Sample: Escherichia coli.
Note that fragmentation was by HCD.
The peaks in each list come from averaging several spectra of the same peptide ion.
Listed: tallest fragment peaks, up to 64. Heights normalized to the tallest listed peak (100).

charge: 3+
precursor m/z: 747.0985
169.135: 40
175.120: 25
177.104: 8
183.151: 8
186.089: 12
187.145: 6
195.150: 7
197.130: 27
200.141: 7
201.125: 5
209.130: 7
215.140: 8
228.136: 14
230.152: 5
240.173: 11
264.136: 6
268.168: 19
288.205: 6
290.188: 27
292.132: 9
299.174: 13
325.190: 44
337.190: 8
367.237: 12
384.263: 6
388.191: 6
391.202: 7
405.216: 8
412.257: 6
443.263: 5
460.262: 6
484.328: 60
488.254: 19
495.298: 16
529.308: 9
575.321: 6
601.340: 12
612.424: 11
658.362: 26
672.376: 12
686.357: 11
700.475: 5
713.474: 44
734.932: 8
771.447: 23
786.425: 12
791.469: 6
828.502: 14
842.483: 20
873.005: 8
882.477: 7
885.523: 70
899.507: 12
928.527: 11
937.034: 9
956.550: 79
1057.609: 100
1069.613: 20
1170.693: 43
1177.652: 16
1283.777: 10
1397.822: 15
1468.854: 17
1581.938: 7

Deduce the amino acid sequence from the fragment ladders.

The precursor has m/z 747.0985 and charge 3+, which gives a neutral mass of 2238.274 Da.

With water plus a proton (19.018) as the starting point, the y ladder from the C-terminus reads:
y1 175.120: +156.102 = R
y2 288.205: +113.085 = L/I
y4 484.328: +196.123 = a gap that fits P + V (order open)
y5 612.424: +128.096 = K
y6 713.474: +101.050 = T
y7 828.502: +115.028 = D
y8 885.523: +57.021 = G
y10 1057.609: +172.086 = a gap that fits A + T (order open)
y11 1170.693: +113.084 = L/I
y13 1397.822: +227.129 = a gap that fits A + R, or L/I + N, or Q + V (order open)
y14 1468.854: +71.032 = A
y15 1581.938: +113.084 = L/I
Gap between the last y ion and the whole peptide (MH+): 657.34 = an unresolved gap

b ions read from the N-terminal end; the starting point is a proton (1.007):
b ion 268.168: +267.161 = an unresolved gap
b ion 367.237: +99.069 = V
b ion 495.298: +128.061 = Q
b ion 658.362: +163.064 = Y
b ion 771.447: +113.085 = L/I
b ion 842.483: +71.036 = A
b ion 1069.613: +227.130 = a gap that fits A + R, or L/I + N, or Q + V (order open)

Reading, N- to C-terminus: [267.161]VQYLA[227.130]L[172.086]GDTK[196.123]LR (unresolved stretches are given as masses). L = Leu or Ile.

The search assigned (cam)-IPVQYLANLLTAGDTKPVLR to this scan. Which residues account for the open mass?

(cam)-IP accounts for the 267.161 gap (calc. 267.158).
NL accounts for the 227.130 gap (calc. 227.127).
TA accounts for the 172.086 gap (calc. 172.085).
PV accounts for the 196.123 gap (calc. 196.121).
Calculated mass 2238.274 Da; observed 2238.274 Da.

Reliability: 99%
Identified fragments: 1057.609 (y10); 885.523 (y8); 484.328 (y4); 325.190 (int(PVQ)); 713.474 (y6); 1170.693 (y11); 169.135 (int(PV-CO)); 197.130 (int(PV)); 658.362 (b5); 175.120 (y1); 771.447 (b6); 1069.613 (b9); 842.483 (b7); 488.254 (int(PVQY)); 268.168 (b2); 1468.854 (y14); 495.298 (b4); 1397.822 (y13); 228.136 (int(VQ)); 828.502 (y7); 299.174 (int(LAN)); 367.237 (b3); 672.376 (int(PVQYLA)); 601.340 (int(PVQYL)); 186.089 (int(AN)); 240.173 (a2); 928.527 (y17-NH3²⁺); 612.424 (y5); 529.308 (y10²⁺); 937.034 (y17²⁺); 292.132 (int(QY)); 873.005 (y16²⁺); 215.140 (int(LT)); 405.216 (int(QYL)); 734.932 (y14²⁺); 200.141 (int(VQ-CO)); 391.202 (int(VQY)); 1581.938 (y15); 264.136 (int(QY-CO)); 288.205 (y2); 791.469 (y15²⁺); 412.257 (int(LANL)); 187.145 (int(LT-CO)); 230.152 (int(TK)); 443.263 (y8²⁺)